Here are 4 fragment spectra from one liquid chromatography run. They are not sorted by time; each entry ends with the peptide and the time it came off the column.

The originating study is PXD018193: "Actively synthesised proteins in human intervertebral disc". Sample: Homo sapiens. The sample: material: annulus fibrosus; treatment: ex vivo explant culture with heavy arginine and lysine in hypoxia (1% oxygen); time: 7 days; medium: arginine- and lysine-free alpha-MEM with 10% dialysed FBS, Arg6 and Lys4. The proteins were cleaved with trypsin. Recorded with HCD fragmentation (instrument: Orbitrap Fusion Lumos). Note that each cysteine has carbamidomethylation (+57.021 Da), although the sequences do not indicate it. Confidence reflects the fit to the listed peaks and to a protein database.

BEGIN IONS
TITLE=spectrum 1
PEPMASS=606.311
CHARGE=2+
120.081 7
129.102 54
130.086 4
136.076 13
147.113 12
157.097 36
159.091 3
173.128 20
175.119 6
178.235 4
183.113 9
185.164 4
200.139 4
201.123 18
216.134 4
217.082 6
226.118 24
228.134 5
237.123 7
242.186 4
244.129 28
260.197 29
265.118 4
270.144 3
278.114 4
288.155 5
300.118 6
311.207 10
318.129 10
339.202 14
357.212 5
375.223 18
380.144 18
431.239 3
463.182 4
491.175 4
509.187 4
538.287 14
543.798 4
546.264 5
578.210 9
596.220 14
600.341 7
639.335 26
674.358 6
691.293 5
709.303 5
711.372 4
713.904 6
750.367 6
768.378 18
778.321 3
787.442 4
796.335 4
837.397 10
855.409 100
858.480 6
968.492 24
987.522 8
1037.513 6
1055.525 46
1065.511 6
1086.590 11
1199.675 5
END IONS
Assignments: y7+ (855.409), a1+ (129.102), y9+ (1055.525), b1+ (157.097), y2+ (260.197), b2+ (244.129), y5+ (639.335), b2-H2O+ (226.118), y8+ (968.492), internal SI-CO (173.128), internal SI (201.123), y6+ (768.378), internal TYD (380.144), y3+ (375.223), b3-H2O+ (339.202), y4+ (538.287), Imm-Y (136.076), y1+ (147.113), b7+ (837.397), internal SET (318.129), internal SI-H2O (183.113), internal TY-CO (237.123), internal SE (217.082), y9-H2O+ (1037.513), b9+ (1065.511), internal SET-H2O (300.118), y6-H2O+ (750.367), internal SIS (288.155), b3+ (357.212), internal ETYD (509.187), y1-NH3+ (130.086), internal TY (265.118), a2+ (216.134), y2-H2O+ (242.186), internal SIS-H2O (270.144)
Hits: {"[+43.0058]-LSISETYDLK": "85%"}
tR = 95.5 min

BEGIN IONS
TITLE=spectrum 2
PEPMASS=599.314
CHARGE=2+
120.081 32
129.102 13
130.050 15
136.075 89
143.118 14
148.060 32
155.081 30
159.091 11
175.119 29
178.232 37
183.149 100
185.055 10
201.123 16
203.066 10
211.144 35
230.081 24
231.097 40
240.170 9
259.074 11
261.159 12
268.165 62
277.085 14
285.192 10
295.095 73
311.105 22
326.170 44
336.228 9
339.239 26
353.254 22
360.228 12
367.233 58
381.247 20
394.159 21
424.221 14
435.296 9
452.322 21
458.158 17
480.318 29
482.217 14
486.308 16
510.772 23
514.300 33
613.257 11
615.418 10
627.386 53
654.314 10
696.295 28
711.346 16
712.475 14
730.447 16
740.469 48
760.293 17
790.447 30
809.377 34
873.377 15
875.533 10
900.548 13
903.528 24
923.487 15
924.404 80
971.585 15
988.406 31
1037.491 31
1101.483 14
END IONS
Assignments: a2+ (183.149), Imm-Y (136.075), y2+ (295.095), b3+ (268.165), internal PGLV (367.233), b6+ (627.386), b7+ (740.469), y2-CH4SO+ (231.097), b2+ (211.144), internal PGLVF (514.300), y1+ (148.060), Imm-F (120.081), b5+ (480.318), b8+ (903.528), a4+ (353.254), a5+ (452.322), y3-CH4SO+ (394.159), b4+ (381.247), y3+ (458.158), y8-CH4SO+ (923.487), y1-H2O+ (130.050), a7+ (712.475), y2-H2O+ (277.085), internal FLY (424.221), internal LVF (360.228), a8+ (875.533), y5-CH4SO+ (654.314), a3+ (240.170)
Hits: {"LPGLVFLYM[+15.9949]E": "99%"}
tR = 141.3 min

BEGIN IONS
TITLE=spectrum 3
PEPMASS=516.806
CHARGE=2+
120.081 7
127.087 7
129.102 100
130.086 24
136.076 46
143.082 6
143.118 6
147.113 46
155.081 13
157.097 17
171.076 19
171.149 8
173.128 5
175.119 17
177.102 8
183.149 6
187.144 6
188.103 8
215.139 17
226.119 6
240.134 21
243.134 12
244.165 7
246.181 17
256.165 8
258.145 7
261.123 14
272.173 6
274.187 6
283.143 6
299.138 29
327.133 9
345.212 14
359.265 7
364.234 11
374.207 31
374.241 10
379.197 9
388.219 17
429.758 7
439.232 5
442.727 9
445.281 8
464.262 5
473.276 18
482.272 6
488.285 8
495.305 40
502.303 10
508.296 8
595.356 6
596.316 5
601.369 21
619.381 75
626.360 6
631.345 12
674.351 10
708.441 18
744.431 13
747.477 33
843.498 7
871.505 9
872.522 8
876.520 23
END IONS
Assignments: a1+ (129.102), y5+ (619.381), y1+ (147.113), Imm-Y (136.076), y6+ (747.477), internal PYL (374.207), y1-NH3+ (130.086), y7+ (876.520), internal PYLV (473.276), b1+ (157.097), y2+ (246.181), internal PY (261.123), b5+ (674.351), internal KPYL (502.303), y6++ (374.241), parent-NH3++ (508.296), y7-H2O++ (429.758), a2+ (258.145), y3+ (359.265)
Hits: {"[+43.0058]-LEKPYLVK": "90%"}
tR = 45.1 min

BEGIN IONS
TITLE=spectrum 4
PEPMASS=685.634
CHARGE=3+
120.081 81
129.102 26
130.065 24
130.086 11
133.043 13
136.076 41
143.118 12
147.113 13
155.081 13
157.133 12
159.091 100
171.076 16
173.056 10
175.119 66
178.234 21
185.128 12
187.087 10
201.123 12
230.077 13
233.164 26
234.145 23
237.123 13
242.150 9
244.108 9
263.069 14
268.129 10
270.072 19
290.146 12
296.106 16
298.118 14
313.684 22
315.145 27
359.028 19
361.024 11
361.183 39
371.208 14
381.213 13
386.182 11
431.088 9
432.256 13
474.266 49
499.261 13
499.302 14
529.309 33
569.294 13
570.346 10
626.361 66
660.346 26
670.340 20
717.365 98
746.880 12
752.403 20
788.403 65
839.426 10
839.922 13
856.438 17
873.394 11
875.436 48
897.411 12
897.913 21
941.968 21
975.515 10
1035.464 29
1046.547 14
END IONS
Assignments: Imm-W (159.091), y6+ (717.365), y1+ (175.119), y7+ (788.403), y4+ (474.266), y8+ (875.436), y3+ (361.183), y9+ (1035.464), internal AGW (315.145), y5+ (660.346), b3+ (371.208), Imm-C(cam) (133.043), b4+ (499.261), a2+ (157.133), b2+ (185.128), y2+ (290.146), internal AWQ (386.182), b8+ (873.394)
Hits: {"LAWQAGMDM[+15.9949]CSAGWLADR": "90%", "LAWQAGM[+15.9949]DMCSAGWLADR": "10%"}
The doubt is over which residue is modified.
tR = 103.9 min